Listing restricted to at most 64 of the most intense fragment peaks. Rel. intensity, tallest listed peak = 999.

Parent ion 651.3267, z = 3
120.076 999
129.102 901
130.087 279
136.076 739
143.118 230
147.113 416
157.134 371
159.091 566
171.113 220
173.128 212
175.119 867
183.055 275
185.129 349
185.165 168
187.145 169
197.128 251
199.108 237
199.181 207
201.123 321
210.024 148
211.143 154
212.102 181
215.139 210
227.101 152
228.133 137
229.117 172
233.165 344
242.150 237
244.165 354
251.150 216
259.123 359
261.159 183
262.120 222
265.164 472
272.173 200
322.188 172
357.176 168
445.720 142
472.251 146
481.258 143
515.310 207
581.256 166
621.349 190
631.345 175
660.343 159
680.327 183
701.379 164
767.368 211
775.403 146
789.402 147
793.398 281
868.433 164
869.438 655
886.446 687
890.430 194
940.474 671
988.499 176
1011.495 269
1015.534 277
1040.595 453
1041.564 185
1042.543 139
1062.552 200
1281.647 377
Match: LHAWINTETPEAWQQK (fairly confident, 90%)
Calculated monoisotopic mass: 1950.9588 Da
Mass error: -0.3 ppm
Share of listed intensity explained: 21%
Cleavages seen: 7 of 15
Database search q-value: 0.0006
Species: Candidatus Methylomirabilis
Assignments: y1-H2O at 129.102, y1-NH3 at 130.087, y1 at 147.113, immonium W at 159.091, b2 at 251.150, b3 at 322.188, b5 at 621.349, y5 at 660.343, y6 at 789.402, y7-H2O at 868.433, y7 at 886.446

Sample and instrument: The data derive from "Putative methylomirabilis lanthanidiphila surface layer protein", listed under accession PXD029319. Derived from Candidatus Methylomirabilis lanthanidiphila. Recorded for this sample: material: enriched S-layer patches from bioreactor enrichment culture; medium: nitrite mineral medium with methane; extract: S-layer enrichment (SDS boiling, ultracentrifugation). The proteins had been digested by trypsin. The instrument was Q Exactive.